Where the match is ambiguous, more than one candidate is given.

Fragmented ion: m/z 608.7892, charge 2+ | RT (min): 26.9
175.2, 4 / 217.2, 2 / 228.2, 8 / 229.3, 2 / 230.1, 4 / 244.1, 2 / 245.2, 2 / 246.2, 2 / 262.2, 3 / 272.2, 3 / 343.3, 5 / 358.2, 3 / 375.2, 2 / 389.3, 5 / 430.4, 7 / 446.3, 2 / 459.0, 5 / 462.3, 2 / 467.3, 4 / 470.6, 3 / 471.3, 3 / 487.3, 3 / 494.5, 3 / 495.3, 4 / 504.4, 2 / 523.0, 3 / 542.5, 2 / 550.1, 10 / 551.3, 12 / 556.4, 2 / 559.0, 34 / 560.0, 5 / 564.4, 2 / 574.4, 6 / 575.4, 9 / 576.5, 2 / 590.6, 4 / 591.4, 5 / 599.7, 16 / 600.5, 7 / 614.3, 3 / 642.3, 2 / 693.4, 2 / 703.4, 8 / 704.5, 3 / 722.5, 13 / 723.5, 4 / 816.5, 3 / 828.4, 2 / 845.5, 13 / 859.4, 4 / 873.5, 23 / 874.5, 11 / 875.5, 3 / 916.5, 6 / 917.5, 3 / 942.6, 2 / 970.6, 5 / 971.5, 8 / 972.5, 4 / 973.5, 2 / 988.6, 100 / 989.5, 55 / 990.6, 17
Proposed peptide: DGGAGHFADTIR, probability 99%
Molecular formula: C51H77N17O18
Monoisotopic mass: 1215.5632 Da
Share of listed intensity explained: 21%
Observed mass: 1215.564 Da
Labelled peaks:
y1 175.2
y3 389.3
y4 504.4
y5 575.4
y6 722.5
y7 859.4
y8 916.5
y11++ 551.3
b3 230.1
b5 358.2
b6 495.3
b7 642.3
b9 828.4
y4-NH3 487.3
y9-NH3 970.6
a6 467.3
parent-H2O++ 599.7
y5 M+1 576.5
y6 M+1 723.5
y8 M+1 917.5

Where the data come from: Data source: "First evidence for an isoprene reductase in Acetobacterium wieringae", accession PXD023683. Sample conditions: organism: enrichment culture (Acetobacterium wieringae and Comamonas sp.); material: cells; medium: H2/bicarbonate minimal medium; treatment: no isoprene; time: 10 days. Proteins were cut into peptides with trypsin. The fragmentation method was HCD, and the measurements were made on Orbitrap Fusion Lumos. Fragments were measured at unit resolution, so match them within 0.5 m/z.